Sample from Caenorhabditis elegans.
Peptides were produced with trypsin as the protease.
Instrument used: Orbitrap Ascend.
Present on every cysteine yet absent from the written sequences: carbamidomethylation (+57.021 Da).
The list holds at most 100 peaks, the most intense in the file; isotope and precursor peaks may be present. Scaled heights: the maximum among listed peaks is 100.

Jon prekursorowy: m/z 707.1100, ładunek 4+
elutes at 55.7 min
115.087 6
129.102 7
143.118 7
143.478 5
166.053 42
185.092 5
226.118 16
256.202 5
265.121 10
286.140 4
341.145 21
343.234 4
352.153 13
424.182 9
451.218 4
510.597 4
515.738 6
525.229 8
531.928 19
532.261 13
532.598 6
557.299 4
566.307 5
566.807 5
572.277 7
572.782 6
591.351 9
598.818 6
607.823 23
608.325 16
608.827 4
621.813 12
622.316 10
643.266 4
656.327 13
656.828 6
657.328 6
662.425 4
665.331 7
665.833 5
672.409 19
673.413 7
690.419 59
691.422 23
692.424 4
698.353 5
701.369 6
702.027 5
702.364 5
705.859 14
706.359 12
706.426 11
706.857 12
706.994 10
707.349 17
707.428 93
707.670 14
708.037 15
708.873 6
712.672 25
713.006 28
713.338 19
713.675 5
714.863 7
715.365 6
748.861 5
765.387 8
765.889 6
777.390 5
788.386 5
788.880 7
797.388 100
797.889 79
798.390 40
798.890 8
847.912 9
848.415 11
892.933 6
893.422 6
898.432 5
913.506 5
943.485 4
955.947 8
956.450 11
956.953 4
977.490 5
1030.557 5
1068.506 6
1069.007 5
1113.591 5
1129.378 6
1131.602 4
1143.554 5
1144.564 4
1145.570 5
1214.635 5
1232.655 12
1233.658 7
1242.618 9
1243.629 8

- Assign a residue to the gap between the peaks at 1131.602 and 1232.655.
  Gap of 101.053 observed, consistent with residue mass 101.048 for threonine (T).

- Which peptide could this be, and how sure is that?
  KTIFTVPQDTTPGATSNDLHHLVSVM[Oxidation]
ID confidence: secure, 99%

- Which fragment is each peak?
  166.053 is y1; 265.121 is y2; 352.153 is y3; 451.218 is y4; 701.369 is y6; 748.861 is y14²⁺; 797.388 is y15²⁺; 531.928 is y15³⁺; 847.912 is y16²⁺; 898.432 is y17²⁺; 955.947 is y18²⁺; 1068.506 is y20²⁺; 712.672 is y20³⁺; 343.234 is b3; 591.351 is b5; 690.419 is b6; 1030.557 is b9; 1131.602 is b10; 566.307 is b10²⁺; 1232.655 is b11; 765.387 is y15-CH4SO²⁺; 788.386 is y15-H2O²⁺; 788.880 is y15-NH3²⁺; 672.409 is b6-H2O; 1113.591 is b10-H2O; 557.299 is b10-H2O²⁺; 1214.635 is b11-H2O; 607.823 is b11-H2O²⁺; 662.425 is a6; 226.118 is PQ internal; 341.145 is PQD internal; 532.261 is y15³⁺ isotope; 532.598 is y15³⁺ 2nd isotope; 566.807 is b10²⁺ isotope; 608.325 is b11-H2O²⁺ isotope; 608.827 is b11-H2O²⁺ 2nd isotope; 673.413 is b6-H2O isotope; 691.422 is b6 isotope; 692.424 is b6 2nd isotope; 713.006 is y20³⁺ isotope; 713.338 is y20³⁺ 2nd isotope; 713.675 is y20³⁺ 3rd isotope; 765.889 is y15-CH4SO²⁺ isotope; 797.889 is y15²⁺ isotope; 798.390 is y15²⁺ 2nd isotope; 798.890 is y15²⁺ 3rd isotope; 848.415 is y16²⁺ isotope; 956.450 is y18²⁺ isotope; 956.953 is y18²⁺ 2nd isotope; 1069.007 is y20²⁺ isotope; 1233.658 is b11 isotope

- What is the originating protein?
  Condensin complex subunit 1 (dpy-28, Q9U2M1), residues 1084 to 1109.

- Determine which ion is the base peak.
  m/z 797.388 is identified as y15²⁺, representing the last 15 residues (PGATSNDLHHLVSVM), charge 2+.